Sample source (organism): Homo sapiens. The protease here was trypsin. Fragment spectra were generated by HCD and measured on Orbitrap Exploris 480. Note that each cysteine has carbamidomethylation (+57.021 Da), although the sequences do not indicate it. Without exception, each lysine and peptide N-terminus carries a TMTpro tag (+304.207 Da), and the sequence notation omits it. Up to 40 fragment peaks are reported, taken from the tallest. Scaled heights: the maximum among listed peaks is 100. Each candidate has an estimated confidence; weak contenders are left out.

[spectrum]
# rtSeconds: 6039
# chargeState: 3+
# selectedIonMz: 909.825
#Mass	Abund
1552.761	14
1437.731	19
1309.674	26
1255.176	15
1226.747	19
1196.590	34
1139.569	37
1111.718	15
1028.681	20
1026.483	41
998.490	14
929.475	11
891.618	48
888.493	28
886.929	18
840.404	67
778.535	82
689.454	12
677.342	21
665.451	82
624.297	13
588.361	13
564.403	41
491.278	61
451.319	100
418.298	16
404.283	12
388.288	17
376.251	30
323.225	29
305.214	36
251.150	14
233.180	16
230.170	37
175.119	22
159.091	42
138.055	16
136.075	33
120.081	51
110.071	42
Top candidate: ADGEYWLGLQN(deam)M(ox)HLLTLK
How sure: 0.90
Next best: ADGEYWLGLQ(deam)NM(ox)HLLTLK, 0.05
Too few site-determining ions to place the modification firmly.
Modified residues: deamidation on N11 and oxidation on M12
Theoretical neutral mass: 2726.4599 Da
Backbone bonds with an ion: 16 of 17
Source protein: Microfibril-associated glycoprotein 4 (MFAP4, P55083)
Protein positions: 106-123
Order not fixed by the main ion series: G3-E4
Matched peaks for the first candidate: 451.32 -> y1, 564.40 -> y2, 665.45 -> y3, 778.54 -> y4, 891.62 -> y5, 1028.68 -> y6, 588.36 -> y7(2+), 376.25 -> b1, 491.28 -> b2, 677.34 -> b4, 840.40 -> b5, 1026.48 -> b6, 1139.57 -> b7, 1196.59 -> b8, 1309.67 -> b9, 1437.73 -> b10, 1552.76 -> b11, 1111.72 -> y7-CH4SO, 1226.75 -> y8-CH4SO, 998.49 -> a6, 888.49 -> precursor-CH4SO(3+), 251.15 -> internal-HL, 110.07 -> imm(H), 136.08 -> imm(Y), 159.09 -> imm(W), 305.21 -> intact tag